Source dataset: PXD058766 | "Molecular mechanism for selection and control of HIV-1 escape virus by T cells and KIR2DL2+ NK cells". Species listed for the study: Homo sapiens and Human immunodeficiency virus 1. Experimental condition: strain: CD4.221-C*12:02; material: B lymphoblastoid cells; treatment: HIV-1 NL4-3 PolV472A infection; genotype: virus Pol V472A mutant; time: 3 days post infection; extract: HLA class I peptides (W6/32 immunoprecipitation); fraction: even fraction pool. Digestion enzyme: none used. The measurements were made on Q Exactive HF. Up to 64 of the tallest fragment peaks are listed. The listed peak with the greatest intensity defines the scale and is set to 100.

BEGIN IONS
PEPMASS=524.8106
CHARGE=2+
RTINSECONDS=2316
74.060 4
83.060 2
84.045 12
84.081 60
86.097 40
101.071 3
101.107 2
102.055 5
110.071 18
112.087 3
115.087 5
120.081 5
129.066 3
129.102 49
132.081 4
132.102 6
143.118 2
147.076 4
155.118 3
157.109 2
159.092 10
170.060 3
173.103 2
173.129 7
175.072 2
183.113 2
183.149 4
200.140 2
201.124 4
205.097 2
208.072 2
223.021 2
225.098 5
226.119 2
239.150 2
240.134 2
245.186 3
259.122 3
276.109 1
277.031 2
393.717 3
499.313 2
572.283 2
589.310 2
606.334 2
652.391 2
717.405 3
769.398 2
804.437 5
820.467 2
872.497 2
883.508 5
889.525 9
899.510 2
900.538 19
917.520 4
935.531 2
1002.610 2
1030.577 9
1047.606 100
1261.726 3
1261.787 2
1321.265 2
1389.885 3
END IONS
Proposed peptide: KAFNQKSIL [0.99]
Mods: none
Calculated mass: 1047.6077 Da
Error: -1.0 ppm
Explained intensity: 34%
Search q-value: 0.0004
Order not shown by the fragments: K1-A2, F3-Q5
Peak identities:
84.045 → immonium Q-NH3
84.081 → immonium K-NH3
86.097 → immonium L/I
101.071 → immonium Q
101.107 → a(1)
120.081 → immonium F
132.102 → y(1)
183.113 → b(2)-NH3
200.140 → b(2)
245.186 → y(2)
393.717 → b(7)-H2O^2+
572.283 → b(5)-NH3
589.310 → b(5)
717.405 → b(6)
804.437 → b(7)
889.525 → a(8)
899.510 → b(8)-H2O
917.520 → b(8)